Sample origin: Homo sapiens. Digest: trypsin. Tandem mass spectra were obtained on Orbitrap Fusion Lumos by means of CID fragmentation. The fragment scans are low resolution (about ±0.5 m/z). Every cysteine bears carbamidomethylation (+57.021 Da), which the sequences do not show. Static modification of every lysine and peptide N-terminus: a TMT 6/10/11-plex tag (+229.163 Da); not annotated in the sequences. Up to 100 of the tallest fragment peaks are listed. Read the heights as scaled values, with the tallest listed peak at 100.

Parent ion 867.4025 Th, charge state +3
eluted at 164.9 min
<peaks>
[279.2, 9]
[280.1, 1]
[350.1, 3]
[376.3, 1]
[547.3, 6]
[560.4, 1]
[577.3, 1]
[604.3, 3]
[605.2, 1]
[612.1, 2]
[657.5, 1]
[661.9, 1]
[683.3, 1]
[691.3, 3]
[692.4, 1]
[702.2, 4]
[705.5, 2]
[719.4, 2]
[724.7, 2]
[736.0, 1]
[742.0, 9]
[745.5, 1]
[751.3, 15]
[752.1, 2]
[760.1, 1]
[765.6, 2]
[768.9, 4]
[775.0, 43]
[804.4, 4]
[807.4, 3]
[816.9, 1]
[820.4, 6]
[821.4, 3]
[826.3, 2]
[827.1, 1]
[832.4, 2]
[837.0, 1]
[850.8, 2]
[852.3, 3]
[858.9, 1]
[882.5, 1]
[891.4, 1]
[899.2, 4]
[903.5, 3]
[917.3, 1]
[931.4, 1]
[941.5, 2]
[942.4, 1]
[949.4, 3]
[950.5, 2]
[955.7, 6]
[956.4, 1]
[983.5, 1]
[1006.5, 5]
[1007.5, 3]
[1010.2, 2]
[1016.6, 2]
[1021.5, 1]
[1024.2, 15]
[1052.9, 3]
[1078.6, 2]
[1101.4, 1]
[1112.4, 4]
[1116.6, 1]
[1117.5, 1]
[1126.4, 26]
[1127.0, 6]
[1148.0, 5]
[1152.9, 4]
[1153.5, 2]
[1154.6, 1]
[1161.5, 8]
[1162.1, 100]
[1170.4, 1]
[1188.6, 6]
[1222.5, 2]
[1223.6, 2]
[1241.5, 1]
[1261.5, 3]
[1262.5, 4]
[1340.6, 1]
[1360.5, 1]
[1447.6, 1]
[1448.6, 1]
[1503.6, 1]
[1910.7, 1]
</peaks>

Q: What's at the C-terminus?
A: Y = tyrosine.

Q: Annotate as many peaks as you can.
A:
279.2 → y2
350.1 → y3
604.3 → b4
605.2 → b4 M+1
691.3 → y6
692.4 → y6 M+1
751.3 → b18^3+
775.0 → b19^3+
804.4 → y7
820.4 → b6
826.3 → y14^2+
899.2 → b14^2+
949.4 → b7
950.5 → b7 M+1
955.7 → b15^2+
1006.5 → b8
1007.5 → b8 M+1
1024.2 → b16^2+
1126.4 → b18^2+
1153.5 → b9
1154.6 → b9 M+1
1161.5 → b19^2+
1222.5 → b10-18
1223.6 → b10-18 M+1
1261.5 → y10
1447.6 → y12
1448.6 → y12 M+1

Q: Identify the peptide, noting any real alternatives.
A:
- AFGVTDEGFSVCCHIHGFAPY (99%)

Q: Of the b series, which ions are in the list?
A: b4, b6, b7, b8, b9, b14, b15, b16, b18 and b19.